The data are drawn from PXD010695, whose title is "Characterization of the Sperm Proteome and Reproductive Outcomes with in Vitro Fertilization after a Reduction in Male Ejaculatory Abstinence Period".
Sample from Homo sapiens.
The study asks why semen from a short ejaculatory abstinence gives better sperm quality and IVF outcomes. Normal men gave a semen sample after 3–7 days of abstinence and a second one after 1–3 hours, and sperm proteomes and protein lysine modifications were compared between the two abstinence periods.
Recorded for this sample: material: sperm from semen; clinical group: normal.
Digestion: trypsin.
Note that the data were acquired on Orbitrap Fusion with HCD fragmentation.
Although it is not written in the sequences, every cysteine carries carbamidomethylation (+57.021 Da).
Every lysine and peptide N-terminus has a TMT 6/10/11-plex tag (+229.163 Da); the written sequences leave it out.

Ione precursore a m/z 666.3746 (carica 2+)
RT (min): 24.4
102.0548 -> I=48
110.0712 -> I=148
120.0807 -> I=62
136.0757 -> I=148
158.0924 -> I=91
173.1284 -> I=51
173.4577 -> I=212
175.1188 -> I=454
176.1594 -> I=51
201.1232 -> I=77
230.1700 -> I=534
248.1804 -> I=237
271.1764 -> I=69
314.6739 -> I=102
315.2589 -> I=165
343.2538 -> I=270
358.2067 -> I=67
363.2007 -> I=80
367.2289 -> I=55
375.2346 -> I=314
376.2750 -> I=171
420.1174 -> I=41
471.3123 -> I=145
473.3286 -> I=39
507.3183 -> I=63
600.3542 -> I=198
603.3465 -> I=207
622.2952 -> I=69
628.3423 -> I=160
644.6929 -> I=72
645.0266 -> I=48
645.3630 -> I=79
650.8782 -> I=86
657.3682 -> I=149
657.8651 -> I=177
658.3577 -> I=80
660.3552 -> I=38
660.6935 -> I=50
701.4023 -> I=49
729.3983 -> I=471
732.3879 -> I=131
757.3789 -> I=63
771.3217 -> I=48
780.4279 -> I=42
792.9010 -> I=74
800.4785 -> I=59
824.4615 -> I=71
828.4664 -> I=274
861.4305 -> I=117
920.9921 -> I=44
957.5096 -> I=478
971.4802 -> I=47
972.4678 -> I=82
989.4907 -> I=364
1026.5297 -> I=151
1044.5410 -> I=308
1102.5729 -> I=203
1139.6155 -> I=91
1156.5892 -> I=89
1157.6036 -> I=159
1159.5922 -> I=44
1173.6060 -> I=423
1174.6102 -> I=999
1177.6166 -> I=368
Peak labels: immonium E 102.0548; y(1)-NH3 158.0924; internal SL-CO 173.1284; y(1) 175.1188; internal SL 201.1232; cleaved tag 230.1700; y(2)-NH3 271.1764; a(1) 315.2589; b(1) 343.2538; y(3)-NH3 358.2067; y(3) 375.2346; b(2) 471.3123; b(3) 600.3542; y(5) 603.3465; precursor-H2O^2 657.3682; precursor-H2O^2 13C 657.8651; a(4) 701.4023; b(4) 729.3983; y(6) 732.3879; b(5) 828.4664; y(7) 861.4305; b(6) 957.5096; y(8)-H2O 971.4802; y(8)-NH3 972.4678; y(8) 989.4907; b(7)-H2O 1026.5297; b(7) 1044.5410; b(8)-H2O 1139.6155
Candidate: LQEEVESLR
Confidence: secure
Lower-ranked matches: none
Molecular formula: C54[13C]4H99N14[15N]O20 | Calculated monoisotopic mass: 1330.7295 Da | Precursor error: +3.8 ppm | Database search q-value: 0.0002 | Organism: Homo sapiens | Observed mass: 1330.735 Da